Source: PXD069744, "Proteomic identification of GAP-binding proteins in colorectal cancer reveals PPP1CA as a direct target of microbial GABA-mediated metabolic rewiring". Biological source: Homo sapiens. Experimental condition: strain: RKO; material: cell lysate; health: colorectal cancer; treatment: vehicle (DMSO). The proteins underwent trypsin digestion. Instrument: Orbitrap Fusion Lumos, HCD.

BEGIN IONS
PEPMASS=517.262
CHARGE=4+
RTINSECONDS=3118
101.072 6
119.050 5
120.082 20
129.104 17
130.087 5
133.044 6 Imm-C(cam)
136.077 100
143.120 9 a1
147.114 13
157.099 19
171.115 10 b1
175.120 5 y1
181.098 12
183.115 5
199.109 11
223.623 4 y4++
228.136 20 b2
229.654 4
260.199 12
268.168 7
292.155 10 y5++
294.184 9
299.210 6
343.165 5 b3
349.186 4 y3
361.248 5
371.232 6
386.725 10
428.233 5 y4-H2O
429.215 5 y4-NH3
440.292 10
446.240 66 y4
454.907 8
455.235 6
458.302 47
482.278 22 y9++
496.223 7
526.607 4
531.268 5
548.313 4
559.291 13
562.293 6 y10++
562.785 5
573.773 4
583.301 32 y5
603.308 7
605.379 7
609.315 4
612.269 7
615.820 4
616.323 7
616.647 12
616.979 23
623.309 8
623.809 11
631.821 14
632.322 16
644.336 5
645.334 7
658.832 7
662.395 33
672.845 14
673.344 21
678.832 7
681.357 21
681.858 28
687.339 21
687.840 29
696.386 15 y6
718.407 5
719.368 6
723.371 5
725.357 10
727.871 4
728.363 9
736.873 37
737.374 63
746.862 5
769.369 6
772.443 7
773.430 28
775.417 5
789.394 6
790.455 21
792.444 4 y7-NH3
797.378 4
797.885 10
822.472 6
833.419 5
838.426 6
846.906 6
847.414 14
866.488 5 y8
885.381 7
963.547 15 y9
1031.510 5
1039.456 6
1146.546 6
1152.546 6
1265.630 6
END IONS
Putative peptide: (+57.02)-LGDVGMAELC(+57.02)PGLLHPSSR
How sure: 75%
Other possibilities: LGD(+57.02)VGMAELC(+57.02)PGLLHPSSR, probability 5%
These differ only in where the modification sits.
Protein match: Ribonuclease inhibitor (RNH1, P13489) | Residues: 239-257 | Protein's organism: Homo sapiens | Measured neutral mass: 2065.019 Da